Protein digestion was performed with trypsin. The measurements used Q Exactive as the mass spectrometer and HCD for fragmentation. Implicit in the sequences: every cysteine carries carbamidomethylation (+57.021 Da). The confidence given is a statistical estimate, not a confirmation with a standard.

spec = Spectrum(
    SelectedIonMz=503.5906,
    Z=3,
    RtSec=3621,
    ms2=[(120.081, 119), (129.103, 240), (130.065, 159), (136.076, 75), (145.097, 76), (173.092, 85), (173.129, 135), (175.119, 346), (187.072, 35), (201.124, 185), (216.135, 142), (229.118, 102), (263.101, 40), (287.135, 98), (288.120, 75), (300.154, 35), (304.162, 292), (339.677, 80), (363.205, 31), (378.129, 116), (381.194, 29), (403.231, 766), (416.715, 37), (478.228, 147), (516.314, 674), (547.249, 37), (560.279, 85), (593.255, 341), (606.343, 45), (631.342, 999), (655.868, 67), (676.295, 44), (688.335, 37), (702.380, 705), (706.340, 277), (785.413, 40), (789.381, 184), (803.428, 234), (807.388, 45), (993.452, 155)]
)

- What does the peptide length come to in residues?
  13 residues in total.

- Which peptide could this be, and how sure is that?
  SKFDDLTADLVER, probability 99%

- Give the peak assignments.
  imm. F at 120.081, internal TA-CO at 145.097, internal TA at 173.092, y1 at 175.119, internal AD at 187.072, internal DL-CO at 201.124, b2 at 216.135, internal DL at 229.118, internal FD at 263.101, y2-NH3 at 287.135, internal TAD at 288.120, internal ADL at 300.154, y2 at 304.162, b3 at 363.205, internal FDD at 378.129, y3 at 403.231, b4 at 478.228, y4 at 516.314, b5 at 593.255, y5 at 631.342, b6-H2O at 688.335, y6 at 702.380, b6 at 706.340, y7-H2O at 785.413, b7-H2O at 789.381, y7 at 803.428, b7 at 807.388, b9 at 993.452

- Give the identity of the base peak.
  At m/z 631.342 the ion is y5, which denotes the last 5 residues (DLVER), charge 1+.